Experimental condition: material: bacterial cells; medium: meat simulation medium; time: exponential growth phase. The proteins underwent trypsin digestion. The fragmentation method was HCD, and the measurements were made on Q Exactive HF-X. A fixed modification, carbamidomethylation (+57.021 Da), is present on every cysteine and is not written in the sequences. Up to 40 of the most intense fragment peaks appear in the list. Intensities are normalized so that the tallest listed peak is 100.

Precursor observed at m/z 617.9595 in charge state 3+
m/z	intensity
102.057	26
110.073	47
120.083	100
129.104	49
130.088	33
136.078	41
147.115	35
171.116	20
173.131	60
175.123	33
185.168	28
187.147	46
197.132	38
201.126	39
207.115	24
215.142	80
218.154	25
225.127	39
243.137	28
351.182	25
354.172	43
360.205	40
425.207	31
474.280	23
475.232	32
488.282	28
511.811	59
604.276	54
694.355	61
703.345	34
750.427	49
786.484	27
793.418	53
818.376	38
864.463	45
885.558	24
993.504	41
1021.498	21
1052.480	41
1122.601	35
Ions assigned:
175.123	y1 +R
360.205	y3 +GQ
475.232	y4 +D
604.276	y5 +E
703.345	y6 +V
818.376	y7 +D
1052.480	y9 +SF
201.126	b2 +SL
173.131	a2
102.057	Imm-E
120.083	Imm-F
Proposed peptides: {"SLDEGQAVSFDVEDGQR": "high"}
PTMs: none
Calculated monoisotopic mass: 1850.8282 Da
Intensity explained: 31%
Cleavages seen: 8 of 16
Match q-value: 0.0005
From protein: Cold-shock protein (cspC, A0A1D2KNC0)
Residues: 40-56
Organism: Brochothrix thermosphacta
Measured neutral mass: 1850.857 Da